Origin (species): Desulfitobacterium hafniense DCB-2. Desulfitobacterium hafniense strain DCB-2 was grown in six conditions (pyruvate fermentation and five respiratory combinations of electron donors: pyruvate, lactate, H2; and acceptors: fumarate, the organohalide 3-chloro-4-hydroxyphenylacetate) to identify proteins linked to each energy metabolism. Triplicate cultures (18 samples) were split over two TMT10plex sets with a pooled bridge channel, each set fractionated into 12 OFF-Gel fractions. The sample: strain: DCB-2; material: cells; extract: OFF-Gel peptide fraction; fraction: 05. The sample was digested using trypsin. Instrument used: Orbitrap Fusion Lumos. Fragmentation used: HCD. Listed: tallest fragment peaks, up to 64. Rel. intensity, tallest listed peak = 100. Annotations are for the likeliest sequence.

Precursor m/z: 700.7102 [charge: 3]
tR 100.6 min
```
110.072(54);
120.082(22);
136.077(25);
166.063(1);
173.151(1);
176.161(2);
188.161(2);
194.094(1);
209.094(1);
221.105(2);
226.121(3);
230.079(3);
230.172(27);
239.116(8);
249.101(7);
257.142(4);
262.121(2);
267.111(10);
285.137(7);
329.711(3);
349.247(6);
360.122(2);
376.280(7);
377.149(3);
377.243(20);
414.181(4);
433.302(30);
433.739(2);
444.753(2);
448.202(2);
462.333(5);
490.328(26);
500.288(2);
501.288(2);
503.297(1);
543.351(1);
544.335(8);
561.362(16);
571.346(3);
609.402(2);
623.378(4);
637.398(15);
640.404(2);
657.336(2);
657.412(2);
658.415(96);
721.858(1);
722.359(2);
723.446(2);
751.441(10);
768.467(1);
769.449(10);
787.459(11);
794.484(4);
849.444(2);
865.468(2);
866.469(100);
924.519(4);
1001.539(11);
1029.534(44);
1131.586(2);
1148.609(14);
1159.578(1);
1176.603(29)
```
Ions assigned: [(376.280, "y1 +K(tmt)"), (433.302, "y2 +G"), (561.362, "y3 +Q"), (658.415, "y4 +P"), (329.711, "y4++"), (787.459, "y5 +E"), (924.519, "y6 +H"), (377.243, "b1 +(tmt)-F"), (490.328, "b2 +I"), (637.398, "b3 +F"), (751.441, "b4 +N"), (866.469, "b5 +D"), (1029.534, "b6 +Y"), (1176.603, "b7 +F"), (657.336, "b8++ +H"), (721.858, "b9++ +E"), (543.351, "y3-H2O"), (544.335, "y3-NH3"), (640.404, "y4-H2O"), (769.449, "y5-H2O"), (849.444, "b5-NH3"), (1159.578, "b7-NH3"), (349.247, "a1"), (462.333, "a2"), (609.402, "a3"), (723.446, "a4"), (1001.539, "a6"), (1148.609, "a7"), (226.121, "int. PQ"), (230.079, "int. ND"), (239.116, "int. HE-CO"), (249.101, "int. HE-H2O"), (257.142, "int. FH-CO"), (262.121, "int. FN"), (267.111, "int. HE"), (285.137, "int. FH"), (377.149, "int. FND"), (414.181, "int. FHE"), (448.202, "int. YFH"), (110.072, "imm. H"), (120.082, "imm. F"), (136.077, "imm. Y"), (230.172, "whole tag"), (722.359, "b9++ isotope")]
Matches:
* (tmt)-FIFNDYFHEPQGK(tmt) 99%
Error: +9.8 ppm | Intensity explained: 94% | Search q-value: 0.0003 | Protein match: Cupin 2 conserved barrel domain protein (Dhaf_2888, B8FXJ2) | Protein positions: 4-16 | Measured neutral mass: 2099.109 Da | Residues whose order the peaks leave open: none